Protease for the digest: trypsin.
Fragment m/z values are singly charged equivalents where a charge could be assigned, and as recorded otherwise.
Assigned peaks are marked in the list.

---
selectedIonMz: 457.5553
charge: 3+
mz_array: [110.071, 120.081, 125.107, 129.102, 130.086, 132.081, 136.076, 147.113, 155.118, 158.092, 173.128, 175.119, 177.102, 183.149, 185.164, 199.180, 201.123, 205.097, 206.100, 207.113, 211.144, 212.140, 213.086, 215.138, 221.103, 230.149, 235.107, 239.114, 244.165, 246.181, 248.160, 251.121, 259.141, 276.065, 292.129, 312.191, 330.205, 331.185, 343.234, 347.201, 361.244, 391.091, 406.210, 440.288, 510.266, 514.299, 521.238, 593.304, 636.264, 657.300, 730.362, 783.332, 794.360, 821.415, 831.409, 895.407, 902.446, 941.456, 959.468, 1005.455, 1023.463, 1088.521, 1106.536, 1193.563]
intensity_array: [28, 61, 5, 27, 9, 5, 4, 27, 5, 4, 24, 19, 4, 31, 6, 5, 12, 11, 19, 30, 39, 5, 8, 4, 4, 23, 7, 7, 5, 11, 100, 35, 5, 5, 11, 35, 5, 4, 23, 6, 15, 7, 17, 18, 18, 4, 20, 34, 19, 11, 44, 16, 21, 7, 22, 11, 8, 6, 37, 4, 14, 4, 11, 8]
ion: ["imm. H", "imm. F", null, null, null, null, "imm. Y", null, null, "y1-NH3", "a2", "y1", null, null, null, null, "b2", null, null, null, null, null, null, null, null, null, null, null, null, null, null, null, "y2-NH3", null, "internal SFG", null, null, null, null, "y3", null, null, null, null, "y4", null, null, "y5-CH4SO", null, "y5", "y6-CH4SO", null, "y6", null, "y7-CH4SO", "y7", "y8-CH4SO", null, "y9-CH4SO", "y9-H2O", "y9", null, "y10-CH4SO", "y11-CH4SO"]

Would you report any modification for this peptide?
Yes. On the peptide: oxidation on M8.

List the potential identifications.
LSFGATHM(ox)YATR
Assignment confidence: secure

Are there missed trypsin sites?
No.